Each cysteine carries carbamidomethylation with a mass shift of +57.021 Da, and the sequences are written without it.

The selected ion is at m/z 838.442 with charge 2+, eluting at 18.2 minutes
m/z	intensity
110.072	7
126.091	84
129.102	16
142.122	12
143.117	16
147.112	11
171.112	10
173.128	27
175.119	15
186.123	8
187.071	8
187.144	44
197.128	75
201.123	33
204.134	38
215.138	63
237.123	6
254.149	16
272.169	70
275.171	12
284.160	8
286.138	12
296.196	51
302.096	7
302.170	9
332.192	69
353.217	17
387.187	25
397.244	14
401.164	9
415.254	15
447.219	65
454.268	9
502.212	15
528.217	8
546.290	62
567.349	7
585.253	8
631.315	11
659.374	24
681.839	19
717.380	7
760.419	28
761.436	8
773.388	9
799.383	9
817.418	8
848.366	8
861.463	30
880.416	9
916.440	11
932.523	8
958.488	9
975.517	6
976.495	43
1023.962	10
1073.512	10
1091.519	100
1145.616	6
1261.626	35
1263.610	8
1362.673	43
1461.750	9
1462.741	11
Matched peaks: 147.112: y1; 204.134: y2; 275.171: y3; 332.192: y4; 447.219: y5; 546.290: y6; 659.374: y7; 760.419: y8; 861.463: y9; 976.495: y10; 1091.519: y11; 1261.626: y12; 631.315: y12 2+; 1362.673: y13; 681.839: y13 2+; 1461.750: y14; 215.138: b2; 415.254: b4; 129.102: y1-H2O; 186.123: y2-H2O; 958.488: y10-H2O; 1073.512: y11-H2O; 773.388: y15-NH3 2+; 197.128: b2-H2O; 296.196: b3-H2O; 397.244: b4-H2O; 567.349: b5-H2O; 187.144: a2; 173.128: int TV-CO; 201.123: int TV; 284.160: int TVT-H2O; 286.138: int K(+42.01)D; 302.170: int TVT; 387.187: int TK(+42.01)D; 401.164: int K(+42.01)DD; 502.212: int TK(+42.01)DD; 126.091: immonium K(ac)-NH3; 143.117: immonium K(ac); 1462.741: y14 13C
Possible sequences:
#1 ITVTK(+42.01)DDTTIVDGAGK	almost certain, 99%
PTMs: acetylation on K5 | Formula: C71H122N18O28 | Calculated monoisotopic mass: 1674.8676 Da | Intensity explained: 80% | Cleavages seen: 14 of 15 | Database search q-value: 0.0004 | From protein: Chaperonin GroEL 1 (groEL1, P40171) | Protein positions: 323-338 | Organism: Streptomyces coelicolor | Neutral mass: 1674.869 Da | Stretches of unproven order: I1-T2

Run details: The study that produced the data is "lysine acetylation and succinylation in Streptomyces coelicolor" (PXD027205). Source species: Streptomyces coelicolor. Mycelium from TSB with 50 mM glucose was lysed in urea buffer with deacetylase inhibitors, TCA-precipitated and trypsin-digested. Acetyl- or succinyl-lysine peptides were enriched with antibody beads and run by nanoLC-MS/MS, data-dependent top 20, on a Q Exactive Orbitrap. Conditions of this sample: strain: M145; material: mycelium cells; medium: TSB with 50 mM glucose; time: log phase, 2 days. Cleaved with trypsin. Fragment spectra were generated by HCD and measured on Q Exactive HF-X.